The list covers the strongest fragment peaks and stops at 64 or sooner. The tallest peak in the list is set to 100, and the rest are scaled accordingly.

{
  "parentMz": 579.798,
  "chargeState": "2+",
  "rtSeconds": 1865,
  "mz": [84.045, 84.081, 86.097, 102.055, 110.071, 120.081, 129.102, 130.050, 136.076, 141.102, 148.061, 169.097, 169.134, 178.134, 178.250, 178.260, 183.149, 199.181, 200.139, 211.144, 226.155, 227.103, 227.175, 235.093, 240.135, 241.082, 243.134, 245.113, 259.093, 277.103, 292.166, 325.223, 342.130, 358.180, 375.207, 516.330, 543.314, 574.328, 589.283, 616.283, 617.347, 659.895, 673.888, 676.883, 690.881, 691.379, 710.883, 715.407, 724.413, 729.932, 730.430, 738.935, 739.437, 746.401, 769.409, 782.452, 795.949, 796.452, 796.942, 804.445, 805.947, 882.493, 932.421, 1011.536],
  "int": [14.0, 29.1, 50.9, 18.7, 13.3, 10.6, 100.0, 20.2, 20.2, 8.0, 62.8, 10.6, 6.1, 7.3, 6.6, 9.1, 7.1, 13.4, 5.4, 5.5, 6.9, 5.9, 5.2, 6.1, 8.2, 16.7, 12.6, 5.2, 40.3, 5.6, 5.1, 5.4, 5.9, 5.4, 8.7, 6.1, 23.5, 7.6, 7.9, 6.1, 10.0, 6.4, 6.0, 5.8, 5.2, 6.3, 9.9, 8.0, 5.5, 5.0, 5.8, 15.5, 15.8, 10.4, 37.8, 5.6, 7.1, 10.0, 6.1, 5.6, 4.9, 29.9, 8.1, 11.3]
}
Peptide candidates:
- KVSLDPELEE 90%
Molecular formula: C50H83N11O20
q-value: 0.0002
Assigned peaks: E-H2O immonium (84.045) | K-NH3 immonium (84.081) | L/I immonium (86.097) | E immonium (102.055) | y_1-H2O (130.050) | y_1 (148.061) | b_2-NH3 (211.144) | y_2-H2O (259.093) | y_2 (277.103) | internal-DPE (342.130) | b_5 (543.314) | y_5 (616.283) | b_7 (769.409) | b_8 (882.493) | b_9 (1011.536)

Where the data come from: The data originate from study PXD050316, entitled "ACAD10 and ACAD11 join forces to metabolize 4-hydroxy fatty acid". Source organism: Homo sapiens. Conditions of this sample: material: cell lysate affinity pull-down; extract: anti-HA pull-down. Digestion protease: Glu-C. Instrument used: Orbitrap Fusion Lumos. Fragmentation used: HCD.